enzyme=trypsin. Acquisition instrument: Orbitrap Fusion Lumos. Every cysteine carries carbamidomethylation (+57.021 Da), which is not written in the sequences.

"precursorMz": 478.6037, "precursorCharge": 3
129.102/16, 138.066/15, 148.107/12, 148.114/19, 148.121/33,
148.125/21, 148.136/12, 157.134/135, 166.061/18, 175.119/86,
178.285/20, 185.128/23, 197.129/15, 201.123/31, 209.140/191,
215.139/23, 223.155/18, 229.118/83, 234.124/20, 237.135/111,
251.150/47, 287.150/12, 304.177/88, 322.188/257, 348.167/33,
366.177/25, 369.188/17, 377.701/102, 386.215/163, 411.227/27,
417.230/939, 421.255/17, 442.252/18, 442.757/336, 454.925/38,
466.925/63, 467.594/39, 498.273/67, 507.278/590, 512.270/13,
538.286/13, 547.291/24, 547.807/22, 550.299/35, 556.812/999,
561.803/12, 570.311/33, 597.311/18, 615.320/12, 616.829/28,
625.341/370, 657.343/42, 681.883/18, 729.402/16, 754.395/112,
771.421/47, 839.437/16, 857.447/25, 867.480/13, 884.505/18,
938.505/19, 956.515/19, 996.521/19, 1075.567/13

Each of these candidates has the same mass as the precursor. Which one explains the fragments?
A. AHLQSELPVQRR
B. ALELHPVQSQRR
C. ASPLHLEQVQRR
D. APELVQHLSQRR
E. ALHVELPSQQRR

ALHVELPSQQRR, listed as E.

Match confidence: 99%
Fragment assignments:
175.119,y(1)
771.421,y(6)
386.215,y(6)++
884.505,y(7)
442.757,y(7)++
507.278,y(8)++
556.812,y(9)++
625.341,y(10)++
417.230,y(10)+++
681.883,y(11)++
454.925,y(11)+++
185.128,b(2)
322.188,b(3)
421.255,b(4)
550.299,b(5)
442.252,y(3)-NH3
570.311,y(4)-NH3
657.343,y(5)-NH3
754.395,y(6)-NH3
377.701,y(6)-NH3++
867.480,y(7)-NH3
996.521,y(8)-NH3
498.273,y(8)-H2O++
547.807,y(9)-H2O++
616.829,y(10)-NH3++
304.177,b(3)-H2O
157.134,a(2)
201.123,internal VE-CO
209.140,internal HV-CO
223.155,internal LH-CO
229.118,internal VE
237.135,internal HV
251.150,internal LH
348.167,internal HVE-H2O
366.177,internal HVE
597.311,internal PSQQR